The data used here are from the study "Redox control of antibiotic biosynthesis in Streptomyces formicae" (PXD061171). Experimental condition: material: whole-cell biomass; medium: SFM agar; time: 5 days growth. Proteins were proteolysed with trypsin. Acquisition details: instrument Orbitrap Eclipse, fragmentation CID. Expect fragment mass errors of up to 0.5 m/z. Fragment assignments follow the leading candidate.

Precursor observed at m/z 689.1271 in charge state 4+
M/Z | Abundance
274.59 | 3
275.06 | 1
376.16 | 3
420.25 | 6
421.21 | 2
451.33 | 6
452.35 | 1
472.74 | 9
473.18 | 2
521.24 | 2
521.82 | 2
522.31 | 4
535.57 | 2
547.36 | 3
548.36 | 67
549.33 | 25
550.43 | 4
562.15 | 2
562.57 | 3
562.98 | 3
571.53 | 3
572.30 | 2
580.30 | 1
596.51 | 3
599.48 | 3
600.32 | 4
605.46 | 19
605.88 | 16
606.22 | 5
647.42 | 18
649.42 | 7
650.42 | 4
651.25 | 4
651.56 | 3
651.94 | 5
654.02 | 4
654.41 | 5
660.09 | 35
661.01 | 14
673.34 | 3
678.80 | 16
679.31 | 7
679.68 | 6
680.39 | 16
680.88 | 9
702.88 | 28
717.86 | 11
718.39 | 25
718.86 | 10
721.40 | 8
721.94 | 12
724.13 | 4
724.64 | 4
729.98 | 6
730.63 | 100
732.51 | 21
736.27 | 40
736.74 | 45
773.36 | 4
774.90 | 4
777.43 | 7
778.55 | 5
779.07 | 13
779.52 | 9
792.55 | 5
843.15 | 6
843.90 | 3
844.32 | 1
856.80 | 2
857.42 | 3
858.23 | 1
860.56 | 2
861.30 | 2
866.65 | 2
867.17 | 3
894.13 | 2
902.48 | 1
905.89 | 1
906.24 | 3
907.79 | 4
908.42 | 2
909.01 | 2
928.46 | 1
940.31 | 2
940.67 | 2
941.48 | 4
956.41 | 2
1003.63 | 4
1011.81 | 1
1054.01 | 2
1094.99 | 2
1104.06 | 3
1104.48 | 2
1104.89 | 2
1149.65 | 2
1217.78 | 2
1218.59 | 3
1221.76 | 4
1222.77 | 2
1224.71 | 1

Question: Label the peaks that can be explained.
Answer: y1 451.33, y2 548.36, y3 649.42, y5 777.43, y6 940.67, y17^3+ 779.07, b1 420.25, b3 732.51, b5^2+ 472.74, b11^2+ 843.15, b12^3+ 605.46, b14^3+ 678.80, b16^3+ 736.27, y10^2+ or b9^2+ 717.86, b1 iso1 421.21, y1 iso1 452.35, y2 iso1 549.33

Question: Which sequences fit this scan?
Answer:
1. [+304.2071]-DRRPDVIYDLHEYGATPK[+304.2071] (99%)